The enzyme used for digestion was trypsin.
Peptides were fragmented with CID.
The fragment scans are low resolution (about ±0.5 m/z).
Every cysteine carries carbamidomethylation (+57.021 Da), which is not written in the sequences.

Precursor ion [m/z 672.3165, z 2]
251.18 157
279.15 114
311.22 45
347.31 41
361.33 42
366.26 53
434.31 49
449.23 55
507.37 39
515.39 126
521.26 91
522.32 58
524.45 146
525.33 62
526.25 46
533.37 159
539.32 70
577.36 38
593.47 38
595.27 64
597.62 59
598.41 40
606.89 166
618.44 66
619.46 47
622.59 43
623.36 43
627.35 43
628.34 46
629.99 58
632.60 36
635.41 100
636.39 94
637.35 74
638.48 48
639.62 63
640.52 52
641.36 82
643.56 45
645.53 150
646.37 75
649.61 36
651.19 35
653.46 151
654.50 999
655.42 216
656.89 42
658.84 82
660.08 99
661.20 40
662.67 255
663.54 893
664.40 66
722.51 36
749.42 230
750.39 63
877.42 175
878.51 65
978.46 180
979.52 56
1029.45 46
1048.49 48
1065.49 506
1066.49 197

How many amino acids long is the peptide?
12 residues long.

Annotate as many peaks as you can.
{"precursor-H2O²⁺": 663.54, "y10": 1065.49, "y7": 749.42, "y10 isotope": 1066.49, "y9": 978.46, "y8": 877.42, "y11²⁺": 606.89, "y10²⁺": 533.37, "a2": 251.18, "y10-H2O²⁺": 524.45, "b2": 279.15, "y6": 635.41, "y5": 521.26, "y8 isotope": 878.51, "b5": 595.27, "y7 isotope": 750.39, "b4-H2O": 449.23, "y4": 434.31, "y10-NH3": 1048.49, "y3": 347.31, "b5-H2O": 577.36}

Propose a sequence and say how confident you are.
  MFSTQNNSSSLK (0.99)

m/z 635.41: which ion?
The ion y6 accounts for m/z 635.41: the last 6 residues (NSSSLK), charge 1+.

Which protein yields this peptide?
Uncharacterized protein (A0A8W8IL38), residues 176 to 187 (shared; other genes: 4).